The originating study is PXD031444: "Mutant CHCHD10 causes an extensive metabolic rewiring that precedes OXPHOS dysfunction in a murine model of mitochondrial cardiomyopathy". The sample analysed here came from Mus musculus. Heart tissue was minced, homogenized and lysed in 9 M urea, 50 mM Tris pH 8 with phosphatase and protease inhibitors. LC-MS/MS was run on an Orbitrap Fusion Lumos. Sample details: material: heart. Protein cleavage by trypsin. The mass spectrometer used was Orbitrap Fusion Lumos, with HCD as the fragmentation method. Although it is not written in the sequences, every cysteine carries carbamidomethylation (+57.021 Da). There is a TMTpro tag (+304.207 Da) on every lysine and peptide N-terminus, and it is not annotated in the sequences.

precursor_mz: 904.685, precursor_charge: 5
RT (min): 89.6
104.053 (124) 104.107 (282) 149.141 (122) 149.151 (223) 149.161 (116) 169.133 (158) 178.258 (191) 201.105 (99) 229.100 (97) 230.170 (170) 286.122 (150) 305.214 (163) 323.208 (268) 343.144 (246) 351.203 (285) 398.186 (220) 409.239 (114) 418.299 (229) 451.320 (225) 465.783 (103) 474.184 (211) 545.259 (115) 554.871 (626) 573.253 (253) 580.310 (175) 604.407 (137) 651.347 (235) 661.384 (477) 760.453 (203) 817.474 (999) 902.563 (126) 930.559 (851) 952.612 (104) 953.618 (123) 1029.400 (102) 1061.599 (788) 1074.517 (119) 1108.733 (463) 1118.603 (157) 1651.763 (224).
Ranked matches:
#1 IQDVGLMPMGGMVPGPVSAAAPASEAAEEEDVPKQK: 90%
Modifications: only the fixed ones
Calculated mass: 4518.3630 Da
Matched intensity: 69%
Bond coverage: 10 of 35
From protein: Large ribosomal subunit protein bL12m (Mrpl12, Q9DB15)
Protein's organism: Mus musculus
Observed mass: 4518.389 Da
Order not fixed by the main ion series: Q2-D3, P8-A21, P22-D31, P33-Q35
Fragment annotation:
ion	m/z
Imm-M	104.053
int(MP-28)	201.105
int(MP)	229.100
int(PMG)	286.122
intact tag	305.214
int(PMGG)	343.144
int(VPGP)	351.203
b1	418.299
y1	451.320
int(PMGGM)	474.184
y4^2	554.871
int(PMGGMV)	573.253
y5^2	604.407
b3	661.384
b4	760.453
b5	817.474
a6	902.563
b6	930.559
b7	1061.599
y4	1108.733
y15^2	1118.603